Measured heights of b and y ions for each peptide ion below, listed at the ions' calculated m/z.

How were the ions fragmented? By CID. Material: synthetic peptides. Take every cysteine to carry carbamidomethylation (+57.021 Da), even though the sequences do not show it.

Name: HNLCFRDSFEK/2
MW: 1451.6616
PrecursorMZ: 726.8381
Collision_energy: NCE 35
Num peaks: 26
252.1091 15 b2
276.1554 3 y2
365.1932 5 b3
414.7003 1 b6(2+)
423.2238 4 y3
472.2138 4 b7(2+)
510.2558 34 y4
515.7298 2 b8(2+)
525.2238 4 b4
544.7451 2 y8(2+)
589.2640 10 b9(2+)
601.2872 4 y9(2+)
625.2828 10 y5
653.7853 100 b10(2+)
658.3086 71 y10(2+)
672.2922 11 b5
781.3839 5 y6
828.3934 5 b6
928.4523 10 y7
943.4203 44 b7
1030.4523 3 b8
1088.4829 21 y8
1177.5208 10 b9
1201.5670 37 y9
1306.5634 12 b10
1315.6100 16 y10

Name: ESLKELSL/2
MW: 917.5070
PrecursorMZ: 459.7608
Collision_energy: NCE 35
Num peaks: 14
132.1019 11 y1
217.0819 2 b2
219.1339 100 y2
294.1554 5 b5(2+)
295.1814 1 y5(2+)
330.1660 11 b3
332.2180 6 y3
351.7234 4 y6(2+)
394.2134 14 b7(2+)
395.2395 12 y7(2+)
589.3555 25 y5
700.3876 9 b6
702.4396 6 y6
787.4196 15 b7

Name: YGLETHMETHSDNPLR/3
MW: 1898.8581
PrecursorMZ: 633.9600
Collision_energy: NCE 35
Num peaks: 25
221.0921 8 b2
385.2558 17 y3
419.7119 17 y7(2+)
463.2187 17 b4
470.2358 67 y8(2+)
499.2987 42 y4
531.7317 17 b9(2+)
534.7571 25 y9(2+)
564.2664 17 b5
600.2611 83 b10(2+)
614.3256 25 y5
643.7772 8 b11(2+)
668.8068 58 y11(2+)
701.3253 100 b6
719.3306 100 y12(2+)
758.3121 25 b13(2+)
783.8519 75 y13(2+)
832.3658 8 b7
838.4166 25 y7
840.3939 42 y14(2+)
863.3805 17 b15(2+)
868.9047 50 y15(2+)
939.4643 17 y8
961.4084 33 b8
1068.5068 17 y9

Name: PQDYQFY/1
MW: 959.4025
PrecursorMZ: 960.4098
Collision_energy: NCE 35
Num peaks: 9
329.1496 1 y2
341.1456 36 b3
457.2082 2 y3
504.2089 28 b4
620.2715 2 y4
632.2675 57 b5
735.2985 3 y5
779.3359 100 b6
863.3570 2 y6

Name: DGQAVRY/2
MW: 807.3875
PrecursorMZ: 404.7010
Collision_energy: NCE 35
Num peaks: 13
173.0557 7 b2
182.0812 31 y1
301.1143 30 b3
314.1641 8 b6(2+)
318.6768 23 y5(2+)
338.1823 61 y2
347.1876 9 y6(2+)
372.1514 32 b4
437.2507 54 y3
471.2198 30 b5
508.2878 100 y4
627.3209 32 b6
636.3464 4 y5